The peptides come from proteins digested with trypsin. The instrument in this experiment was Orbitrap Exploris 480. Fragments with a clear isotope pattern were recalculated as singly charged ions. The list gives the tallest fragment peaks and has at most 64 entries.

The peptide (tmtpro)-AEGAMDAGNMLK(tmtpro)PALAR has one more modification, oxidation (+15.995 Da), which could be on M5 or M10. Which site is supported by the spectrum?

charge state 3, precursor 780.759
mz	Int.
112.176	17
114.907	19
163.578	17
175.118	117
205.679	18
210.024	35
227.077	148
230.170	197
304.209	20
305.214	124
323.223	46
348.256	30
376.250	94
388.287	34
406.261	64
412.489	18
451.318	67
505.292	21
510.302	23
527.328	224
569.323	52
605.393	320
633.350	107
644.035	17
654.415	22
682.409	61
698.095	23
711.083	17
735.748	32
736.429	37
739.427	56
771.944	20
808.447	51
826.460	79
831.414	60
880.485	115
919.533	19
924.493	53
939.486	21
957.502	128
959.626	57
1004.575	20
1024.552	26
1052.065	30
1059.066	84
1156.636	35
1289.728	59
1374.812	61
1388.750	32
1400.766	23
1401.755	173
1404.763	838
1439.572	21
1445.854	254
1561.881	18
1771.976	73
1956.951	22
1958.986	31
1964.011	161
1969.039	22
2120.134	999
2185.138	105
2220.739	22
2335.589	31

Site = M5; peptide = (tmtpro)-AEGAM(ox)DAGNMLK(tmtpro)PALAR. M5 accounts for y10 at 1374.812 and y11 at 1445.854, which M10 cannot do.

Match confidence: secure, 99%
Fragment assignments:
- y1, 175.118
- whole tag, 305.214
- a1, 348.256
- b1, 376.250
- b2, 505.292
- y5-17, 510.302
- y5, 527.328
- b4, 633.350
- y12-18(2+), 771.944
- b6-64, 831.414
- y6, 959.626
- y10, 1374.812
- y11, 1445.854
- y15-64, 1771.976
- b14-18, 1964.011